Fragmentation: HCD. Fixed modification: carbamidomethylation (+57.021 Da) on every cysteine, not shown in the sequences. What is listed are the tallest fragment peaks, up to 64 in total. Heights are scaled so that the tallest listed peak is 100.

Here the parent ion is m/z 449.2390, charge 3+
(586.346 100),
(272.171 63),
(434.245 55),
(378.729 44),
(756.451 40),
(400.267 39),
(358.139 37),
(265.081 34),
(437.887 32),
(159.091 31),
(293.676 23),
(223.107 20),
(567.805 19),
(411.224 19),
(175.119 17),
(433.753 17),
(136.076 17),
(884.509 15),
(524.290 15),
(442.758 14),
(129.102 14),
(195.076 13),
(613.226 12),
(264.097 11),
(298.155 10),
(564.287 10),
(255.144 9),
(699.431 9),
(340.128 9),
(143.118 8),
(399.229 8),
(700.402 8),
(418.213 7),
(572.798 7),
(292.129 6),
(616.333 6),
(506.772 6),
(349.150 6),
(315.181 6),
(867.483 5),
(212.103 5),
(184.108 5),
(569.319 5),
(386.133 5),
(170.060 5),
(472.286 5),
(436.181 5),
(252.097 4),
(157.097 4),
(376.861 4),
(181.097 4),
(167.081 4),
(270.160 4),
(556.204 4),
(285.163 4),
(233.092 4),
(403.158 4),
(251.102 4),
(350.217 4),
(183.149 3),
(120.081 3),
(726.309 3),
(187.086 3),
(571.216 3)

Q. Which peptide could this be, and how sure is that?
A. NPSYQGIWKPR
Est. probability: 0.99

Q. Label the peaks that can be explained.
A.
- 136.076: immonium Y
- 159.091: immonium W
- 175.119: y1
- 184.108: a2
- 195.076: b2-NH3
- 212.103: b2
- 223.107: SY-CO internal
- 233.092: SY-H2O internal
- 251.102: SY internal
- 255.144: y2-NH3
- 272.171: y2
- 285.163: y4-NH3 2+
- 292.129: YQ internal
- 293.676: y4 2+
- 315.181: WK internal
- 349.150: YQG internal
- 350.217: y5 2+
- 378.729: y6 2+
- 400.267: y3
- 411.224: y10 3+
- 434.245: y7-NH3 2+
- 436.181: SYQG internal
- 442.758: y7 2+
- 524.290: y8 2+
- 567.805: y9 2+
- 569.319: y4-NH3
- 586.346: y4
- 616.333: y10 2+
- 699.431: y5
- 756.451: y6
- 867.483: y7-NH3
- 884.509: y7